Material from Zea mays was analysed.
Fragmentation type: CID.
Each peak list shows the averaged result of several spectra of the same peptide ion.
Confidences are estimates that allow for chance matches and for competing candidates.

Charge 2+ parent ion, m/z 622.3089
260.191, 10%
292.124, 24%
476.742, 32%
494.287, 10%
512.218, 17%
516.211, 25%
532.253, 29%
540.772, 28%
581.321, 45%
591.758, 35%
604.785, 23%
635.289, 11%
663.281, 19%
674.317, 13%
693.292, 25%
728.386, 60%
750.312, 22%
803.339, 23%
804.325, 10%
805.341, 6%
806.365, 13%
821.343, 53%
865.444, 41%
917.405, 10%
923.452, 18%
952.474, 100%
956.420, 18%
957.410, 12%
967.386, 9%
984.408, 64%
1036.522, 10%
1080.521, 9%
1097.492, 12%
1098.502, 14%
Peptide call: YQSHFSAYIK
Posterior probability: 99%
Elemental formula: C59H82N14O16
Theoretical neutral mass: 1242.6033 Da
Matched intensity: 81%
Bonds covered: 9 of 9
Annotated peaks:
mz,ion
260.191,y2
292.124,b2
476.742,y8²⁺
494.287,y4
516.211,b4
532.253,y9-NH3²⁺
540.772,y9²⁺
581.321,y5
635.289,a5
663.281,b5
728.386,y6
750.312,b6
803.339,b7-H2O
804.325,b7-NH3
805.341,b7-NH3+i
821.343,b7
865.444,y7
952.474,y8
956.420,a8
957.410,a8+i
967.386,b8-NH3
984.408,b8
1080.521,y9
1097.492,b9
1098.502,b9+i